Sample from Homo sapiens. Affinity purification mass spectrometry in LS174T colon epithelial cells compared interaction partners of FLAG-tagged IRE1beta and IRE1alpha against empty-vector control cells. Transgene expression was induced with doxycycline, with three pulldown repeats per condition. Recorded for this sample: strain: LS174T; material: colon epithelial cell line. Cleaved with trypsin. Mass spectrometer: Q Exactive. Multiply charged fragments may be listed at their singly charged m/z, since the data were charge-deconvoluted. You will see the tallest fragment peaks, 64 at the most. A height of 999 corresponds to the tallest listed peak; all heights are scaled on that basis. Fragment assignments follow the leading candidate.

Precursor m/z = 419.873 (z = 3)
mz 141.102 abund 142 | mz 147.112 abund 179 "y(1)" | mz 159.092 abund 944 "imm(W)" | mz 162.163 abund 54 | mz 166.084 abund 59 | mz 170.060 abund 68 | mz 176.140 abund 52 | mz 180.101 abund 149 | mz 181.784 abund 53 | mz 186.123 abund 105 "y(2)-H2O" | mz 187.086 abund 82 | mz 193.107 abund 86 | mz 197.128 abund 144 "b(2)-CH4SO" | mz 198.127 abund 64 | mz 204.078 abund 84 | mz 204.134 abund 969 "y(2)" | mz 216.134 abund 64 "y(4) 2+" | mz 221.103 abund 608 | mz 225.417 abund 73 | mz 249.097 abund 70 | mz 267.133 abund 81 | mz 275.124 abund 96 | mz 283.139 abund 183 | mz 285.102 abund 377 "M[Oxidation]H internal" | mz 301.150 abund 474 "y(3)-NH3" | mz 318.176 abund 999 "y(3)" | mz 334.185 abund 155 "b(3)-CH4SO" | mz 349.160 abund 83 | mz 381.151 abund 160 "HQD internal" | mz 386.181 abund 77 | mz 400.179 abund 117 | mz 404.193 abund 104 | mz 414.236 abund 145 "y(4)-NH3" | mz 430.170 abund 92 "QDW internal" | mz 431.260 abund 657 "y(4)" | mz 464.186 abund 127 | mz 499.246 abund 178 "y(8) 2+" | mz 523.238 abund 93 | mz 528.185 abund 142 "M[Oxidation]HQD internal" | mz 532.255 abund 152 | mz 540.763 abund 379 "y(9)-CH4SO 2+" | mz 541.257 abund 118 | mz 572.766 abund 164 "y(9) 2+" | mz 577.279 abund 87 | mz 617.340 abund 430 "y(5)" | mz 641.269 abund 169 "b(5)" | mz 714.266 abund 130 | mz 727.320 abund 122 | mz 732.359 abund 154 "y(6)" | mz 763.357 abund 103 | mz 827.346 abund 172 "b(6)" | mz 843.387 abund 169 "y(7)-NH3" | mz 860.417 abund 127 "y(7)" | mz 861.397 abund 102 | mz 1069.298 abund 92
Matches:
#1 IM[Oxidation]HQDWLNGK | confident
Elemental formula: C55H84N16O16S
Cleavages seen: 9 of 9
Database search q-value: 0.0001
Neutral mass: 1256.597 Da
Order not fixed by the main ion series: none